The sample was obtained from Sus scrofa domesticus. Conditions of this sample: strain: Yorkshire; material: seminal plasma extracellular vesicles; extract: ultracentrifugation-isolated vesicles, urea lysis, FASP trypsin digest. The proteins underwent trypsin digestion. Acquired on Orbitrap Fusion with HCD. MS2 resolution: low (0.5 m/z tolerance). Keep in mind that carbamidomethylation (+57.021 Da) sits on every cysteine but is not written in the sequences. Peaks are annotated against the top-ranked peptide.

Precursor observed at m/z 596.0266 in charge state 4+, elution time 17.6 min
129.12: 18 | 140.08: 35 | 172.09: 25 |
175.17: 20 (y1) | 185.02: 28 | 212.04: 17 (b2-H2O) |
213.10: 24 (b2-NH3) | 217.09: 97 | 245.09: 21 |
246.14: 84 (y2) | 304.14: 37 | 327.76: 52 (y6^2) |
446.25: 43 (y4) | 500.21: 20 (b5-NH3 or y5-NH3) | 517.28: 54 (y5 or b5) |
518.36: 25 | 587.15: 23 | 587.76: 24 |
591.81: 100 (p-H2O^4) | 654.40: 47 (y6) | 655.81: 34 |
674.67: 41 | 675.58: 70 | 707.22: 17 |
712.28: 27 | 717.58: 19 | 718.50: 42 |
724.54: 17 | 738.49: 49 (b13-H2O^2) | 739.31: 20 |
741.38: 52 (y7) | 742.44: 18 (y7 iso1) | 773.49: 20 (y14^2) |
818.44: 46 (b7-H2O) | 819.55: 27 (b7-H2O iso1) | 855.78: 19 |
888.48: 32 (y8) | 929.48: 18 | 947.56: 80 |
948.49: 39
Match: QTEGTYRPSSEEQFSHAAEAR
Conf.: 99%
Molecular formula: C99H149N31O38 | Mass error: +3.9 ppm | Explained intensity: 48% | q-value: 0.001 | From protein: Crumbs cell polarity complex component 3 (CRB3, A0A8W4FB33) | Precursor neutral mass: 2380.077 Da | Order not shown by the fragments: Q1-R7, P8-Q13, H16-A17, A18-E19